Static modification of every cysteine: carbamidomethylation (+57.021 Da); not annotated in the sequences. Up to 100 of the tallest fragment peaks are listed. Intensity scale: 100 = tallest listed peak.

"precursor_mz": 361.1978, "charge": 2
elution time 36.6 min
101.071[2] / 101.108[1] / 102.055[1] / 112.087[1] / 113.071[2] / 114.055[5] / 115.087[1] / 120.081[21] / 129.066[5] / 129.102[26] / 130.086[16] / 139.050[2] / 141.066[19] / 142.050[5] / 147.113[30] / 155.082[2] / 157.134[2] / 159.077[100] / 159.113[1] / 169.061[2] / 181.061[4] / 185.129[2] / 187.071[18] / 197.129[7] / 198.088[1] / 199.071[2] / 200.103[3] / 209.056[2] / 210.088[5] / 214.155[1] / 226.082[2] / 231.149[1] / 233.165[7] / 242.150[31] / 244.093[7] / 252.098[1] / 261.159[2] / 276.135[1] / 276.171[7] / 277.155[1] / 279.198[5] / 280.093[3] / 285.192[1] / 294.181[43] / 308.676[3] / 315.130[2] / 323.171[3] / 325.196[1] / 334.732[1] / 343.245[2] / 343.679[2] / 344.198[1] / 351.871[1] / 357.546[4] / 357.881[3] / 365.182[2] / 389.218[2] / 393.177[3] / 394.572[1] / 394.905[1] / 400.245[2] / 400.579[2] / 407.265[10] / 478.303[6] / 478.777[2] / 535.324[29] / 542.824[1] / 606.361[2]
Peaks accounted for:
147.113  y1 +K
294.181  y2 +F
407.265  y3 +L
478.303  y4 +A
535.324  y5 +G
606.361  y6 +A
187.071  b2 +DA
244.093  b3 +G
315.130  b4 +A
129.102  y1-18
130.086  y1-17
276.171  y2-18
277.155  y2-17
169.061  b2-18
226.082  b3-18
159.077  a2
101.071  AG-28 internal
129.066  AG internal
157.134  AL-28 internal
185.129  AL internal
200.103  AGA internal
233.165  LF-28 internal
242.150  GAL internal
261.159  LF internal
389.218  GALF internal
101.108  Imm-K
120.081  Imm-F
Peptide call: DAGALFK
Certainty: near certain, 99%
PTMs: none
Molecular formula: C33H52N8O10
Explained intensity: 78%
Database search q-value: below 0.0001
Protein: Caspase-7 (Casp7, P97864)
Residues: 93-99

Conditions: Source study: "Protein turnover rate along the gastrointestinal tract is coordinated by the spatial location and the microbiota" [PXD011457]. Derived from Mus musculus. Recorded for this sample: fraction: SAX fraction pH 11. The proteins underwent trypsin digestion. Note that fragmentation was by HCD.